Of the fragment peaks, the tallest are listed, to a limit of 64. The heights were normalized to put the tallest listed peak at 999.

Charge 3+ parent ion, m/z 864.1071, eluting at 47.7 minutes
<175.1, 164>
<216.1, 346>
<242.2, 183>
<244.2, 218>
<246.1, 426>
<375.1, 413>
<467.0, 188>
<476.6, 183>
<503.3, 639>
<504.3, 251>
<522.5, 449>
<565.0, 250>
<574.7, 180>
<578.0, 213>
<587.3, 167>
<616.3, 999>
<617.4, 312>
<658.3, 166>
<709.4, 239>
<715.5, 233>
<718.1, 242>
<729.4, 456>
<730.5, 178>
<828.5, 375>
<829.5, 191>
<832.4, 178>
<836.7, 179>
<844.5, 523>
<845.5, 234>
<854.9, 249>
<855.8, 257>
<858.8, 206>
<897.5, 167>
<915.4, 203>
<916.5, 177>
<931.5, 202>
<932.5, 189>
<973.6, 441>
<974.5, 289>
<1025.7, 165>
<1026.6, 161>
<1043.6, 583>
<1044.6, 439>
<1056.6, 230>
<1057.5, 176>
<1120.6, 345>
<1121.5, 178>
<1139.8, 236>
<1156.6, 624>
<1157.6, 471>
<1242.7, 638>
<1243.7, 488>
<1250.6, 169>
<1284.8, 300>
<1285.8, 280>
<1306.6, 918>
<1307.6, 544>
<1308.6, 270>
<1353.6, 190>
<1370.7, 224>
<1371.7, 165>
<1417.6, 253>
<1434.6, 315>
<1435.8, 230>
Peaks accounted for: 175.1 -> y1 +R, 246.1 -> y2 +A, 375.1 -> y3 +E, 503.3 -> y4 +Q, 616.3 -> y5 +I, 729.4 -> y6 +I, 844.5 -> y7 +D, 973.6 -> y8 +E, 1120.6 -> y9 +M[Oxidation], 1306.6 -> y11 +GE, 1434.6 -> y12 +Q, 718.1 -> y12++, 715.5 -> b6, 828.5 -> b7 +I, 915.4 -> b8 +S, 1043.6 -> b9 +Q, 522.5 -> b9++, 1156.6 -> b10 +I, 1284.8 -> b11 +Q, 931.5 -> b16++, 1417.6 -> y12-NH3, 897.5 -> b8-H2O, 504.3 -> y4 isotope, 617.4 -> y5 isotope, 730.5 -> y6 isotope, 829.5 -> b7 isotope, 845.5 -> y7 isotope, 974.5 -> y8 isotope, 1121.5 -> y9 isotope, 1157.6 -> b10 isotope, 1285.8 -> b11 isotope, 1307.6 -> y11 isotope, 1435.8 -> y12 isotope
Shortlist:
#1 KKLETDISQIQGEM[Oxidation]EDIIQEAR: 0.99
Molecular formula: C108H184N30O41S; Matched intensity: 63%; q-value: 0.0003; Protein: Myosin-1 (MYH1, P12882); Protein positions: 1732-1753; Observed mass: 2589.299 Da

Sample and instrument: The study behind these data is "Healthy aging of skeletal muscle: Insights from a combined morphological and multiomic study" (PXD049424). The sample under study is from Homo sapiens. The sample: material: skeletal muscle biopsy; clinical group: healthy (no neuromuscular disorder); extract: whole tissue protein lysate, tryptic digest. Digestion: trypsin. The spectra come from Orbitrap Fusion Lumos, and fragmentation was by HCD. Fragment tolerance: 0.5 m/z.